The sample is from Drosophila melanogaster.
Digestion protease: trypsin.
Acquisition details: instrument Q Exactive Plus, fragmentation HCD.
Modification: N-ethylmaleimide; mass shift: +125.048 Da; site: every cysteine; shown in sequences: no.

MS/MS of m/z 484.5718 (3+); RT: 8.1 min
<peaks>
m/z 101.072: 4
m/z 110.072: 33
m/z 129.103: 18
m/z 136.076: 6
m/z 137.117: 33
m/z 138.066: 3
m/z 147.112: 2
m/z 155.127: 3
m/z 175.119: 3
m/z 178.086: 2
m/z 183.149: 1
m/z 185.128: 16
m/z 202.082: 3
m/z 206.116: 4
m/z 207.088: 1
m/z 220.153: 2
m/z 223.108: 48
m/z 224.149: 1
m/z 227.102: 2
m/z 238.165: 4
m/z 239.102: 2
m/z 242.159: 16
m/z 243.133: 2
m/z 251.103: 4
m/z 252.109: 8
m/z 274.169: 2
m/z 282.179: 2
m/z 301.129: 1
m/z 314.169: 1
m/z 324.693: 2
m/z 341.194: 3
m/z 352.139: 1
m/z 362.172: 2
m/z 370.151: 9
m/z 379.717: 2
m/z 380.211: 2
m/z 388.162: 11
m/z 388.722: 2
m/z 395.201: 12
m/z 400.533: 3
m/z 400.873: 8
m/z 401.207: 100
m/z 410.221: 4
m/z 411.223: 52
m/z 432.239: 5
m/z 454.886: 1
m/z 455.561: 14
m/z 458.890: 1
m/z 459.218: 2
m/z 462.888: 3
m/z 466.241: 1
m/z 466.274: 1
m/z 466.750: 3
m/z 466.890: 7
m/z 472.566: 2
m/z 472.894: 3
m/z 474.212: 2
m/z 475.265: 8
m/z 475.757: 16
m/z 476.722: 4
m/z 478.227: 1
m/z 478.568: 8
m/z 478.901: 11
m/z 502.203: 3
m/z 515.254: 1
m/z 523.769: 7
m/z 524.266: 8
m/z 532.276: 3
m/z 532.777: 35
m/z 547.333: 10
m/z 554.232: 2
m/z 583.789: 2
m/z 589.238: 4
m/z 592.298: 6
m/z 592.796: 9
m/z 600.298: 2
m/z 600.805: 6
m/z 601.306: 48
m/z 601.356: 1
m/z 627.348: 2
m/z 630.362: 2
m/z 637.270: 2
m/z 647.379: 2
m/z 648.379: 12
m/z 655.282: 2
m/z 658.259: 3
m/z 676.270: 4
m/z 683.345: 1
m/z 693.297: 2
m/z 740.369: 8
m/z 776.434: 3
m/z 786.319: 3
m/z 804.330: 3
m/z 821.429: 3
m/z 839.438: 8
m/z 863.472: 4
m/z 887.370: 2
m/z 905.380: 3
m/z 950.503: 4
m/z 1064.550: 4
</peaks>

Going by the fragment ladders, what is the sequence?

A neutral mass of 1450.694 Da follows from the precursor at m/z 484.5718 with charge 3+.

The y series goes from the C-terminus, and its starting value is water plus a proton (19.018):
y1 185.128: +166.110 = R(+10.01)
y2 314.169: +129.041 = E
y3 411.223: +97.054 = P
y4 547.333: +136.110 = K(+8.01)
y5 648.379: +101.046 = T
y6 776.434: +128.055 = Q
y7 863.472: +87.038 = S
y8 950.503: +87.031 = S
y9 1064.550: +114.047 = N
From the final y ion to the whole peptide (MH+): 387.15 = a stretch of undetermined residues

b ions: N-terminus first, starting mass one proton (1.007):
b2 251.103: +250.096 = maybe S + Y; order not shown
b3 388.162: +137.059 = H
b4 502.203: +114.041 = N
b5 589.238: +87.035 = S
b6 676.270: +87.032 = S
b7 804.330: +128.060 = Q
b8 905.380: +101.050 = T

Putting the steps together: {250.096}HNSSQTK[+8.0142]PER[+10.0083]. This is not a full sequence.

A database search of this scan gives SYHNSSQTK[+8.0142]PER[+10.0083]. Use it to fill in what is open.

- SY: calculated 250.095, observed 250.096
Peptide mass: 1450.692 Da (calculated).

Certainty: 0.99
Assigned peaks: y10^3 (401.207), y3 (411.223), y10^2 (601.306), a2 (223.108), y9^2 (532.777), imm. H (110.072), y8^2 (475.757), y1 (185.128), y11^3 (455.561), y5 (648.379), parent-NH3^3 (478.901), b3 (388.162), y4 (547.333), y10-NH3^2 (592.796), b3-H2O (370.151), internal HN (252.109), parent-H2O^3 (478.568), y9-NH3^2 (524.266), y9-H2O^2 (523.769), imm. Y (136.076), y10-H2O^2 (592.298), y7^2 (432.239), internal TK[+8.0142] (238.165), y8 (950.503), imm. Q (101.072), b5 (589.238), y3^2 (206.116), b2 (251.103), y7 (863.472), b6 (676.270), y9 (1064.550), b6-H2O (658.259), y6 (776.434), b8 (905.380), b7-H2O (786.319), y8-H2O^2 (466.750), b4 (502.203), b7 (804.330), internal NS (202.082), y5^2 (324.693), y6-H2O^2 (379.717), y6-NH3^2 (380.211), internal PE (227.102), b8-H2O (887.370), internal TK[+8.0142]-H2O (220.153), a4 (474.212), y4^2 (274.169), y6^2 (388.722), internal YH (301.129), y2 (314.169)